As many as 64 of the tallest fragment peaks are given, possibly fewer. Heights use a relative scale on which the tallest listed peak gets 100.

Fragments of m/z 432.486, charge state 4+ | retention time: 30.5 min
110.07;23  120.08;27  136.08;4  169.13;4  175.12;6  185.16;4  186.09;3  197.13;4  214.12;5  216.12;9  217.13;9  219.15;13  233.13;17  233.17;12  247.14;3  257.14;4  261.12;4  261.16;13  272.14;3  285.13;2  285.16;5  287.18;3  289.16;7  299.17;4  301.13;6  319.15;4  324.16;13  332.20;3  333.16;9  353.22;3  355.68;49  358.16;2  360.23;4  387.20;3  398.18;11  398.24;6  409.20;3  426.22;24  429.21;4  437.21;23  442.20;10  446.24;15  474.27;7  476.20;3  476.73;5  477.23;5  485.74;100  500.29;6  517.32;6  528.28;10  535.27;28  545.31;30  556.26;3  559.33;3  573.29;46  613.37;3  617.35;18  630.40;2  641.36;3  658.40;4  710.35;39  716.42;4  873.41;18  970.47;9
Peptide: FLVNAIVPYHFHNR (confidence 99%)
Bonds covered: 12 of 13; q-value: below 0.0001; Organism: Cellulophaga lytica
Ion assignments:
ion	m/z
y7++	485.74
y5++	355.68
y4+	573.29
y5+	710.35
b5+	545.31
y8++	535.27
imm F	120.08
y3+	426.22
imm H	110.07
y6++	437.21
y6+	873.41
int. PY-CO	233.13
y7+++	324.16
b2+	261.16
a2+	233.17
int. PYH	398.18
b5-NH3+	528.28
y7+	970.47
y2+	289.16
b4+	474.27
int. LVNA	398.24
a5+	517.32
int. YH	301.13
y1+	175.12
int. VNA	285.16
int. VN	214.12
b6+	658.40
int. PY	261.12
b3+	360.23
int. NAI	299.17
int. VP-CO	169.13
int. VP	197.13
imm Y	136.08
b6-NH3+	641.36
y4-NH3+	556.26
y2-NH3+	272.14
y3-NH3+	409.20
int. NA	186.09
a6+	630.40

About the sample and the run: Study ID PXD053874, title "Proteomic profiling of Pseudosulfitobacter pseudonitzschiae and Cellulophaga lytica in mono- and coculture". The study's record names Cellulophaga lytica and Pseudosulfitobacter pseudonitzschiae. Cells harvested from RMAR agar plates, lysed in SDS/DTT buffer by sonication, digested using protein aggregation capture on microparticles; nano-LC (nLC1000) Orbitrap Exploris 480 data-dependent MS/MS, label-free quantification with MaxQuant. The sample: material: cells from agar colonies; medium: RMAR agar (1.2% agar). The enzyme used for digestion was trypsin. Instrument used: Orbitrap Exploris 480. Fragmentation used: HCD.